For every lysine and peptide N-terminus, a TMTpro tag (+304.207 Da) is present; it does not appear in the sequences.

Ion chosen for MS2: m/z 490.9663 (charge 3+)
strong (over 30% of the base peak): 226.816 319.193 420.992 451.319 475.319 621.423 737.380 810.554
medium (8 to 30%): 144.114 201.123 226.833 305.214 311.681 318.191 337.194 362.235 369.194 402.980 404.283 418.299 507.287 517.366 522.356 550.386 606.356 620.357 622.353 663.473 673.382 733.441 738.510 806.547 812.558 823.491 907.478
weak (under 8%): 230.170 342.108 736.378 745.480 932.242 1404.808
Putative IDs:
- GLM[Oxidation]DIGIK | 99%
Calculated monoisotopic mass: 1469.8773 Da | Precursor error: -0.1 ppm | Intensity explained: 38% | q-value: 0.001 | Neutral mass: 1469.877 Da | Residues the ladder does not order: none
Assignments: 451.319 y(1), 737.380 b(4), 621.423 y(3), 475.319 b(2), 673.382 b(4)-CH4SO, 305.214 tag ion, 622.353 b(3), 907.478 b(6), 362.235 b(1)

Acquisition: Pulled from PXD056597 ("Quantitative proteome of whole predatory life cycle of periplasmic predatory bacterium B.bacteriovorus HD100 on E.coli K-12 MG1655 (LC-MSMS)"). Species sampled: Bdellovibrio bacteriovorus HD100. The sample: strain: HD100 and K-12 MG1655; material: cell pellet; genotype: wild type; medium: Ca/HEPES buffer. Proteins were proteolysed with trypsin. Data were collected on Orbitrap Fusion Lumos.